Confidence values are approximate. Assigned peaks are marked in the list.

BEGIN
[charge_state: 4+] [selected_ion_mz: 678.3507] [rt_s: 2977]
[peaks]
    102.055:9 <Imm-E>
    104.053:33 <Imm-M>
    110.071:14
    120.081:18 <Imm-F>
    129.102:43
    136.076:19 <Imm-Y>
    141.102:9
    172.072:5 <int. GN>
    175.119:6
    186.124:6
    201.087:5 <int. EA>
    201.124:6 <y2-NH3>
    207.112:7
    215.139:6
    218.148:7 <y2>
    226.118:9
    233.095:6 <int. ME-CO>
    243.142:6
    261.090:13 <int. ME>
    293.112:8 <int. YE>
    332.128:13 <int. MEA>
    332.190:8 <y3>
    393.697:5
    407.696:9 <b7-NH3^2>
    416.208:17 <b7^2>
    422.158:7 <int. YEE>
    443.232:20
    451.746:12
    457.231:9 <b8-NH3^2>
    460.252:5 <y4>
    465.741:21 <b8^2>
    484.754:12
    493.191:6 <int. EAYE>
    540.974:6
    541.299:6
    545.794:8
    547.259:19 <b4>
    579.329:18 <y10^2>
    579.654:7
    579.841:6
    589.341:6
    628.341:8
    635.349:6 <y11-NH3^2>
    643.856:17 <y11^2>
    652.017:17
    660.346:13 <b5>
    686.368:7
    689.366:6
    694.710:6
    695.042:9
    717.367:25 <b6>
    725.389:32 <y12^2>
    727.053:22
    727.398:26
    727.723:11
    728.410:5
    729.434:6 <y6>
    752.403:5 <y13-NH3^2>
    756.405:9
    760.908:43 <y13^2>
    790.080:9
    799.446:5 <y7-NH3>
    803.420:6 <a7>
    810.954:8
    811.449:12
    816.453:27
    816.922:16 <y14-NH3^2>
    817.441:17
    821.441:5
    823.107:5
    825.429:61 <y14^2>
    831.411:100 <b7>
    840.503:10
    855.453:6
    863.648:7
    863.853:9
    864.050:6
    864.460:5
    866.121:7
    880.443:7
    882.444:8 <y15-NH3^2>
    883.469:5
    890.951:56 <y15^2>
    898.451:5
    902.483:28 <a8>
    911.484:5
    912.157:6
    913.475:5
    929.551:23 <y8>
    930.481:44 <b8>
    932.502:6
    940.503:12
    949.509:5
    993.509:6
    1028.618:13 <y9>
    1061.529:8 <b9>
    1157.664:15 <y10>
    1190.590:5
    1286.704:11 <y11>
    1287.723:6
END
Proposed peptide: FRQDLGNVMEAYEEVLSRLQNKA (confidence 90%)
Modified residues: none
Monoisotopic mass: 2709.3544 Da
Backbone bonds with an ion: 16 of 22
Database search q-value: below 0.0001
Taxon: Akkermansia muciniphila

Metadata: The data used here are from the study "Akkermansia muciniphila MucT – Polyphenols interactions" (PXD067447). The sample was obtained from Akkermansia muciniphila ATCC BAA-835. Experimental condition: strain: MucT (ATCC BAA-835); material: cells; medium: basal medium; treatment: vehicle control; time: 21 h. For digestion, trypsin was used. Note that the data were acquired on Orbitrap Exploris 480 with HCD fragmentation.